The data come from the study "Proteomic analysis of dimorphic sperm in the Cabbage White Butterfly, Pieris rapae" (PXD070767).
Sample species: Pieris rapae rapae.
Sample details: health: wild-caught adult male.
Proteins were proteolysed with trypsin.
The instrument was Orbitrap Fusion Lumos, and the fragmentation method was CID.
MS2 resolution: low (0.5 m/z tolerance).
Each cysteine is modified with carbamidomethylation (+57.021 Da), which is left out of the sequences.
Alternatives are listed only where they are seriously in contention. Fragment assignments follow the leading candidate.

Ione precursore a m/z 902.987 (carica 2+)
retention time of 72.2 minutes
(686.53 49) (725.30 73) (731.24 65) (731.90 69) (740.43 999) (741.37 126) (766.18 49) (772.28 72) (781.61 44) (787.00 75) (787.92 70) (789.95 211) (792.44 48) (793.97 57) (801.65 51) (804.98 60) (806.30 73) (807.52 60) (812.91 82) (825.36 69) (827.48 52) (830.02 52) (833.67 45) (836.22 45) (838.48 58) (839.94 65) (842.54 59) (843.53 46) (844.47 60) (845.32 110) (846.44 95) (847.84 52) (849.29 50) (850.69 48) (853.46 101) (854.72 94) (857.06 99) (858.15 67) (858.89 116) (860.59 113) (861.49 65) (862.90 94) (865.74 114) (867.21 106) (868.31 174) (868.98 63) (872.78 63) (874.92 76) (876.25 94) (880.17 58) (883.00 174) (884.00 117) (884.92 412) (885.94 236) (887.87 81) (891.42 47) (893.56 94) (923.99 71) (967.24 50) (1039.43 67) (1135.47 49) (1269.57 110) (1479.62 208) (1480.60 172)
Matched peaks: 725.30 -> y6, 740.43 -> y13^2, 789.95 -> y14^2, 806.30 -> y7-H2O, 849.29 -> b8-H2O, 867.21 -> b8, 1039.43 -> y9, 1269.57 -> y11, 1479.62 -> y13, 1480.60 -> y13 isotope
Candidate: LIVPITETNVAYNTEK
Estimated confidence: 90%
Modifications: none
Elemental formula: C81H133N19O27
Calculated monoisotopic mass: 1803.9618 Da
Matched intensity: 31%
Neutral mass: 1803.959 Da
Order not shown by the fragments: P4-I5, T6-E7, N9-V10, A11-K16